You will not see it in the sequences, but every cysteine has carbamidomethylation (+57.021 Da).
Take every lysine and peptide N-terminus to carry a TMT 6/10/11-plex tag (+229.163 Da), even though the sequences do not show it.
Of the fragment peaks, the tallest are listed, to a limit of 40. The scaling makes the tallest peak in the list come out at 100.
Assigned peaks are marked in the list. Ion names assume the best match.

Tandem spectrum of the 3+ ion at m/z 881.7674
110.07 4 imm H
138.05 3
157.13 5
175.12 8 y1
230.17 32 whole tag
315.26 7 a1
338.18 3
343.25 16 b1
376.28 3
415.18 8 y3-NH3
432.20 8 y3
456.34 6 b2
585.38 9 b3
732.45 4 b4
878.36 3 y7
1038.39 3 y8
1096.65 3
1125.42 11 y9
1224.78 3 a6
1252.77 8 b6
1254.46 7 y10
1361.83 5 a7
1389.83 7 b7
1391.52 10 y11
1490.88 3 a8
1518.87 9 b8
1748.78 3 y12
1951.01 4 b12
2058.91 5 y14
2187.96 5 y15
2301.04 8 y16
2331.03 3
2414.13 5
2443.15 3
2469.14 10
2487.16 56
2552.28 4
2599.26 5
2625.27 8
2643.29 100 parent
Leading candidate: LIEFYKHESCGQCTPCR
Posterior probability: 99%
Chemical formula: C108[13C]8H181N29[15N]2O33S3
Error: -0.2 ppm
Protein match: NADH dehydrogenase [ubiquinone] flavoprotein 1, mitochondrial (NDUFV1, P49821)
Position in protein: 370-386
Stretches of unproven order: G11-Q12, C13-T14, P15-C16

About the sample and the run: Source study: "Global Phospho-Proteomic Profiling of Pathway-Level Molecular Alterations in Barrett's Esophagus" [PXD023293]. Biological source: Homo sapiens. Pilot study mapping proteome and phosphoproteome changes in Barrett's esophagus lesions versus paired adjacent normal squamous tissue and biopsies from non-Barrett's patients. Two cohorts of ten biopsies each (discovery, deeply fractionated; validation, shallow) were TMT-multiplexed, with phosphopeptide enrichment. Enzyme: trypsin. Instrument | Q Exactive HF-X. Peaks come from MaxQuant's processed lists, in which most multiply charged fragments are given as 1+.